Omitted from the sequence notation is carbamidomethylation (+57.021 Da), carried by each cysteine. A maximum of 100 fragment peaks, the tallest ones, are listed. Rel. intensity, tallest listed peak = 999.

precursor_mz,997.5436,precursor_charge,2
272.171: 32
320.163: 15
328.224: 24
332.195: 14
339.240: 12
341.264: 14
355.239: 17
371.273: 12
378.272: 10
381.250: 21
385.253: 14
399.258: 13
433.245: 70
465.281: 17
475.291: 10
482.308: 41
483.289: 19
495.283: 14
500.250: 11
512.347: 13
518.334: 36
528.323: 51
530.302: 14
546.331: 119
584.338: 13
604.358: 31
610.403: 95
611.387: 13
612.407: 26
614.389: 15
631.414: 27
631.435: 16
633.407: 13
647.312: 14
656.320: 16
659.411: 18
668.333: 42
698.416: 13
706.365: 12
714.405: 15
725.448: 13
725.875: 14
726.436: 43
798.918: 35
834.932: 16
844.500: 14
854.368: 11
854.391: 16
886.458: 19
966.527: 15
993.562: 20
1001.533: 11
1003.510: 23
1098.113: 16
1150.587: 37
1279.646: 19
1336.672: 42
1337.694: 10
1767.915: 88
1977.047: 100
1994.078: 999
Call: IITAFLGQFYDDKPIPR, 0.99
PTMs: none
Formula: C95H144N22O25
Monoisotopic mass: 1993.0673 Da
Mass error: +2.7 ppm
Share of listed intensity explained: 71%
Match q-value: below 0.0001
Protein's organism: Caulobacter vibrioides
Precursor neutral mass: 1993.073 Da
Fragment matches: 272.17: y2, 328.22: b3, 332.20: int(AFL), 339.24: int(KPI), 381.25: b4-H2O, 385.25: y3, 399.26: b4, 433.25: int(ITAF), 465.28: y4-NH3, 482.31: y4, 518.33: a5, 528.32: b5-H2O, 546.33: b5, 610.40: y5, 631.41: a6, 659.41: b6, 668.33: y11^2+, 698.42: b7-H2O, 844.50: b8, 1003.51: y8, 1150.59: y9, 1767.92: y15, 1994.08: parent

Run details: The biological material was derived from Caulobacter vibrioides NA1000. Digestion: trypsin. Data were collected on timsTOF Pro.